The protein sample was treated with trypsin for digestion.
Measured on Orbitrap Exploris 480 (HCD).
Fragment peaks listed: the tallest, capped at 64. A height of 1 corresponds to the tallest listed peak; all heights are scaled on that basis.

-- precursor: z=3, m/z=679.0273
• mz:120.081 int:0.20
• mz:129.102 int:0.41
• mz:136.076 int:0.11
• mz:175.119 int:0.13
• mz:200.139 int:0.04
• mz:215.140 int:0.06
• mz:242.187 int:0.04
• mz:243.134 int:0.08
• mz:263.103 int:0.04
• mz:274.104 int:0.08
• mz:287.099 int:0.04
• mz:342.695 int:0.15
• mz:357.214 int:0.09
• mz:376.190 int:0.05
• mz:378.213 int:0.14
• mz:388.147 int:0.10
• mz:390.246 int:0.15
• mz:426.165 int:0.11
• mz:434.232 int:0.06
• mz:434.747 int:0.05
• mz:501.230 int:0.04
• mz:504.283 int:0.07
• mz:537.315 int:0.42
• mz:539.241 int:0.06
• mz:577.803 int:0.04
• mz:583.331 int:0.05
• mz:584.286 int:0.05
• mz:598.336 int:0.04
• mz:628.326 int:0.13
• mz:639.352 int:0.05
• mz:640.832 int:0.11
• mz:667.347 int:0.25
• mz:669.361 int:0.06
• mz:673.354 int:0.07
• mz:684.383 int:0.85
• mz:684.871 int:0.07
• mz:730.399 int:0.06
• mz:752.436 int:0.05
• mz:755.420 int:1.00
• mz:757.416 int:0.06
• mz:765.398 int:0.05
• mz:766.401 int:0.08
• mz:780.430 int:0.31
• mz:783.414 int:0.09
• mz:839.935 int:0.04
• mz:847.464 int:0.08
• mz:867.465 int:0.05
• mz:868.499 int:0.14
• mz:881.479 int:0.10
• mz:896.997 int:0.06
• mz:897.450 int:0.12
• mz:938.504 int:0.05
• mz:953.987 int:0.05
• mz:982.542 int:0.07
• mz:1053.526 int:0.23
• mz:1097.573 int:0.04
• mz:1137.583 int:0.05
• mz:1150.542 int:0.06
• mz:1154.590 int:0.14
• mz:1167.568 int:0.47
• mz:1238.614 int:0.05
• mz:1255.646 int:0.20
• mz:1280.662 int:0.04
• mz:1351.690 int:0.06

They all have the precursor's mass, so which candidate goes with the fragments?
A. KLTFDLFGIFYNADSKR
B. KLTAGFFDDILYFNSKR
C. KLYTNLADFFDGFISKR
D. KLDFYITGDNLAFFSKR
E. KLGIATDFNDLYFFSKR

D, which is KLDFYITGDNLAFFSKR.

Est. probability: 99%
Fragment ions: {"175.119": "y1", "390.246": "y3", "537.315": "y4", "684.383": "y5", "342.695": "y5(2+)", "755.420": "y6", "378.213": "y6(2+)", "868.499": "y7", "982.542": "y8", "1097.573": "y9", "1154.590": "y10", "577.803": "y10(2+)", "1255.646": "y11", "628.326": "y11(2+)", "684.871": "y12(2+)", "766.401": "y13(2+)", "839.935": "y14(2+)", "897.450": "y15(2+)", "953.987": "y16(2+)", "242.187": "b2", "357.214": "b3", "504.283": "b4", "667.347": "b5", "780.430": "b6", "881.479": "b7", "938.504": "b8", "1053.526": "b9", "1167.568": "b10", "584.286": "b10(2+)", "1280.662": "b11", "640.832": "b11(2+)", "1351.690": "b12", "1238.614": "y11-NH3", "1150.542": "b10-NH3", "639.352": "a5", "752.436": "a6", "673.354": "parent-NH3(3+)", "215.140": "IT internal", "263.103": "DF internal", "274.104": "TGD internal", "287.099": "GDN internal", "376.190": "LDF internal", "388.147": "TGDN internal", "426.165": "DFY internal", "120.081": "imm(F)", "136.076": "imm(Y)"}